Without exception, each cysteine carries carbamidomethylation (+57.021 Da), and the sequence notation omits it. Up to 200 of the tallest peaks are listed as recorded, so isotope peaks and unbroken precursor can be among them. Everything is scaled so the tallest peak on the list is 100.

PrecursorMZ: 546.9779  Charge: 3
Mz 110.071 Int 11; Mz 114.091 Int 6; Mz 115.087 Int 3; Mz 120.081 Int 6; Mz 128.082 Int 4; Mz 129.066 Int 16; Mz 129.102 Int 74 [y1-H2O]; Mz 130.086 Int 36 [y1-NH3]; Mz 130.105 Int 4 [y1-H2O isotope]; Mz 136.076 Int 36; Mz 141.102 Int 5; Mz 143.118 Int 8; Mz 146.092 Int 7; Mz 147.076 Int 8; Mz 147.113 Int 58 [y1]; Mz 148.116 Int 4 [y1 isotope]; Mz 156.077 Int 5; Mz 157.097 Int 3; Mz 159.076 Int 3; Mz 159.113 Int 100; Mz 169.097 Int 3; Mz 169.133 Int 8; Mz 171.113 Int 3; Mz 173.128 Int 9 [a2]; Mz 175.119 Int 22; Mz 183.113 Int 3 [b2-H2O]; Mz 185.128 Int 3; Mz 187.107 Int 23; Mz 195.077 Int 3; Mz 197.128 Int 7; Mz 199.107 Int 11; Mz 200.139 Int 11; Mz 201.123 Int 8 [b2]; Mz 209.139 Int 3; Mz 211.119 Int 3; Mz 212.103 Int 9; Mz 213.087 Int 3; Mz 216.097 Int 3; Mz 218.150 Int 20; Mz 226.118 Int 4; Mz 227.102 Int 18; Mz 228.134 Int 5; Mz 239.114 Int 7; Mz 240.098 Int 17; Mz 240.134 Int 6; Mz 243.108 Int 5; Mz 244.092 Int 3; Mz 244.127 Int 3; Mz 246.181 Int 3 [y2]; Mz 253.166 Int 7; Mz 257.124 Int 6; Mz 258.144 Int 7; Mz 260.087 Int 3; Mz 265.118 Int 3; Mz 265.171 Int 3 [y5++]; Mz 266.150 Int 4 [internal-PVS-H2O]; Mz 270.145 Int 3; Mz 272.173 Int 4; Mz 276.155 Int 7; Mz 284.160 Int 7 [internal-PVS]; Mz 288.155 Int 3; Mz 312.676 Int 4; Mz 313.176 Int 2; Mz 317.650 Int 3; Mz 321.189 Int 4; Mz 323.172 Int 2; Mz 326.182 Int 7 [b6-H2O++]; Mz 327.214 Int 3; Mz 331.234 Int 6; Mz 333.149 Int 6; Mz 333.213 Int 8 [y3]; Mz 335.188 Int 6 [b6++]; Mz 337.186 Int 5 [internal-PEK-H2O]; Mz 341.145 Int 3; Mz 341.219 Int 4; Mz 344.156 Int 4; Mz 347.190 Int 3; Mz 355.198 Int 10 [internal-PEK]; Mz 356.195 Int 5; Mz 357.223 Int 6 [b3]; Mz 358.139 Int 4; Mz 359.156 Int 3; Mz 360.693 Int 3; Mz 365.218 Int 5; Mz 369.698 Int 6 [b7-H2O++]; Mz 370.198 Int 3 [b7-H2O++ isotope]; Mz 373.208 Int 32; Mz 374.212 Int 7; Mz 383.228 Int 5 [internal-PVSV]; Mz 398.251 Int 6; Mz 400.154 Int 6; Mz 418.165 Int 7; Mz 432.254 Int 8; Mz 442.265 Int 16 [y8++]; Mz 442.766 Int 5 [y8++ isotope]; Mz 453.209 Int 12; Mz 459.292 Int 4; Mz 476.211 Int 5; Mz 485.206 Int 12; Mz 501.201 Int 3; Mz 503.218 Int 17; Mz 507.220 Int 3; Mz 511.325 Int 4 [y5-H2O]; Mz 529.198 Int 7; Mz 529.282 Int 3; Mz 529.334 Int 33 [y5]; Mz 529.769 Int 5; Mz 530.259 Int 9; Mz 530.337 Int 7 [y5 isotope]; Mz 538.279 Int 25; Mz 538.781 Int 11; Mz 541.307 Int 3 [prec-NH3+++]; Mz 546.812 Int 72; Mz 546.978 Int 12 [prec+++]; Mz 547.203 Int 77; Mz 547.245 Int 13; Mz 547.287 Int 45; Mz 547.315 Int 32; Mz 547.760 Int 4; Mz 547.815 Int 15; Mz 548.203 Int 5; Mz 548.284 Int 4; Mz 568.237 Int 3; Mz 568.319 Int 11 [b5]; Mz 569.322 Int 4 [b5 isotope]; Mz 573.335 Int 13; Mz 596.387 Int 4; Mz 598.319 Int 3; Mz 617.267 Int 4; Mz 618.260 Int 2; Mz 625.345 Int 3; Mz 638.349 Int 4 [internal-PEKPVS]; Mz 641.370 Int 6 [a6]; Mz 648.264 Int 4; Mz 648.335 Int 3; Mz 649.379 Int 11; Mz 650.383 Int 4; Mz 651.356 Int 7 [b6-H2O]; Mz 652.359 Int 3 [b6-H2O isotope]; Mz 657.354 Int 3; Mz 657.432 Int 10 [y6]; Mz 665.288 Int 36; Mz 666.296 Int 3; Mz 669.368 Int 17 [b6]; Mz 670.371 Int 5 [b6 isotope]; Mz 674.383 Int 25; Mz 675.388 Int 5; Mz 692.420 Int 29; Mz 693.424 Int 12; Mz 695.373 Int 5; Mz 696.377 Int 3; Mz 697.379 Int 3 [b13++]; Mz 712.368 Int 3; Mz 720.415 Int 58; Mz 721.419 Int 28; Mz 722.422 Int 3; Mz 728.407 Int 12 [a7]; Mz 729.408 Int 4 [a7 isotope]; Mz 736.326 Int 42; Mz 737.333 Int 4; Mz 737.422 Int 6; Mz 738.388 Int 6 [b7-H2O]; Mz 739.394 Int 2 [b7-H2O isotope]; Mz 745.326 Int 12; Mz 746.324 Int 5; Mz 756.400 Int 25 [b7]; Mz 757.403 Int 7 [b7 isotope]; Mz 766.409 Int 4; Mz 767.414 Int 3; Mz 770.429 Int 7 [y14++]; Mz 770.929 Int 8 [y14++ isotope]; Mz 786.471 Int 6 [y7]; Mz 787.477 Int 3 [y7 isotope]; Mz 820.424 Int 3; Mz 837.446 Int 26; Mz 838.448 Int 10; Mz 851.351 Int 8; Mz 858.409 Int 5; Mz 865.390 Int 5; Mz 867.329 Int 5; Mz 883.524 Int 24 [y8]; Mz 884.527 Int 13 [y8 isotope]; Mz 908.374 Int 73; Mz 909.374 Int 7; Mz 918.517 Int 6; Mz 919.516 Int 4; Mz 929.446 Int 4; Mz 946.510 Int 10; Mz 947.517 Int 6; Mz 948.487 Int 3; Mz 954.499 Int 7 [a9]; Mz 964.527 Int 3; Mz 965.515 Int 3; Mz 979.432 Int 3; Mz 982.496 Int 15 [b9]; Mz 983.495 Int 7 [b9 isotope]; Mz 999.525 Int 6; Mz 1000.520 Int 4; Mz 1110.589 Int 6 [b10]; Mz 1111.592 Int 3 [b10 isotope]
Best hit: VTRPNTSPEKPVSVK
Assignment confidence: 0.99
Precursor mass error: +1.1 ppm; Bond coverage: 12 of 14; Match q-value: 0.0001; Source protein: Anion exchange protein (SLC4A7, A0A3Q1MXN1); Residues: 1222-1236; Taxon: Bos taurus; Observed mass: 1637.912 Da

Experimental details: Species: Bos taurus. Experimental condition: material: rod outer segment membranes. For digestion, trypsin was used. Fragmentation: HCD; instrument: Orbitrap Exploris 480.